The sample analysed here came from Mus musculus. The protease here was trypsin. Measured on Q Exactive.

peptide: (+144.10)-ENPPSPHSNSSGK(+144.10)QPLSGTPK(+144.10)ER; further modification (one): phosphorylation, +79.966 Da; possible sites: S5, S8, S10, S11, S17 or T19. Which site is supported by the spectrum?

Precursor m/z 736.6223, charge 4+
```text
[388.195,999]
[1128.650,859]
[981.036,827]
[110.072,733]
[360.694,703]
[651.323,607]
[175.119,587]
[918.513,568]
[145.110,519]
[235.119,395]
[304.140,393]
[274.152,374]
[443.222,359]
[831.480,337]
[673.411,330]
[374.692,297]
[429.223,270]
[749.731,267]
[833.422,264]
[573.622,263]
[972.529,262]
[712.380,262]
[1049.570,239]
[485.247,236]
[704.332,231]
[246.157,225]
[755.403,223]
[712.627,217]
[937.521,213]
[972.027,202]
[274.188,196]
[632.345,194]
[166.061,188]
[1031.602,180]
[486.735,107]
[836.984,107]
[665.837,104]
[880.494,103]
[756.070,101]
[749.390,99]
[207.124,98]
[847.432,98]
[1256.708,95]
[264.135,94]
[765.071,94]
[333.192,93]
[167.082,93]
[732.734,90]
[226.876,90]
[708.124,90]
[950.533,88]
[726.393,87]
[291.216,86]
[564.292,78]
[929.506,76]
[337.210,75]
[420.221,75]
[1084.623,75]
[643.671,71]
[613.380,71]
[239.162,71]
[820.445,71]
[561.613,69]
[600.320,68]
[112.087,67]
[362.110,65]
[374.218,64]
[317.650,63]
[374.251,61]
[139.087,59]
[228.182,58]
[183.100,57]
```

Modification site S5, peptide (+144.10)-ENPPS(+79.97)PHSNSSGK(+144.10)QPLSGTPK(+144.10)ER. Ion(s) y16^2 at 981.036 and y17^2 at 1049.570: match for S5, no match for S8. Compatible with y15^2 at 937.521, y16^2 at 981.036 and y17^2 at 1049.570: S5. Not compatible: S10. The signal assigned to y15^2 at 937.521, y16^2 at 981.036 and y17^2 at 1049.570 is compatible with S5 and not with S11.

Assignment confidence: almost certain, 99%
Interpreted peaks:
110.072 imm(H)
112.087 imm(R-NH3)
145.110 whole tag
175.119 y1
207.124 internal PH-CO
235.119 internal PH
246.157 a1
274.152 b1
337.210 y4^2
362.110 internal PPS(+79.97)
388.195 b2
443.222 b7-H3PO4^2
485.247 b3
486.735 b8-H3PO4^2
564.292 b4-H2O
651.323 b5-H3PO4
673.411 y4
831.480 y6
836.984 y13^2
880.494 y14^2
918.513 y7
937.521 y15^2
972.027 y16-H2O^2
972.529 y16-NH3^2
981.036 y16^2
1031.602 y8
1049.570 y17^2
1128.650 y9
1256.708 y10